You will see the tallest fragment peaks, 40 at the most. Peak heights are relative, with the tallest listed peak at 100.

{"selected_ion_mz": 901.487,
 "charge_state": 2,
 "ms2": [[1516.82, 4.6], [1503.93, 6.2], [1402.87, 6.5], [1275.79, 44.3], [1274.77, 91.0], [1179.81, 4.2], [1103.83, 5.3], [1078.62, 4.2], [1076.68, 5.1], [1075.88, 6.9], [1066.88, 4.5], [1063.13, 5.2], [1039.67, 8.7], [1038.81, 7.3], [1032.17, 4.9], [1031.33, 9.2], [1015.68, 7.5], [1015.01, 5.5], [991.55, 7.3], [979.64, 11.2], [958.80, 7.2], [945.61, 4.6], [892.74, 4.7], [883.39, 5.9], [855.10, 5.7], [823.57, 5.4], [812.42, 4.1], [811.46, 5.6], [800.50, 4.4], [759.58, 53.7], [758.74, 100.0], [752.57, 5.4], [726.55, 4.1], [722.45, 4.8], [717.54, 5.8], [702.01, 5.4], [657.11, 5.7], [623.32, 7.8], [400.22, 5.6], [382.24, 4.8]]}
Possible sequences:
1. AGAVTKPVVAWVSGTC[+57.0215]AK (prob. 90%)
PTMs: carbamidomethylation on C16
Elemental formula: C80H132N22O23S
Calculated mass: 1800.9556 Da
Intensity explained: 42%
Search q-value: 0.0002
Protein's organism: Chlamydomonas reinhardtii
Observed mass: 1800.959 Da
Labelled peaks: 382.24: b5-H2O, 400.22: b5, 623.32: y6, 702.01: y13²⁺, 722.45: y7, 752.57: y14²⁺, 823.57: b9, 892.74: precursor-H2O²⁺, 979.64: y9, 1078.62: y10, 1179.81: b12, 1274.77: y12, 1275.79: y12 M+1, 1402.87: y13, 1503.93: y14

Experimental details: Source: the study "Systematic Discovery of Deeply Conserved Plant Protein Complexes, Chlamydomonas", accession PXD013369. Taxonomy: Chlamydomonas reinhardtii. Conditions of this sample: run type: fraction series; strain: UTEX 2337 (cell wall-less); material: whole cells; extract: nuclear extract (CelLytic PN kit); method: size exclusion fractionation (BioSep-SEC-s4000), Orbitrap Fusion; fraction: 27. Peptides were generated by digestion with trypsin. The fragment scans are low resolution (about ±0.5 m/z).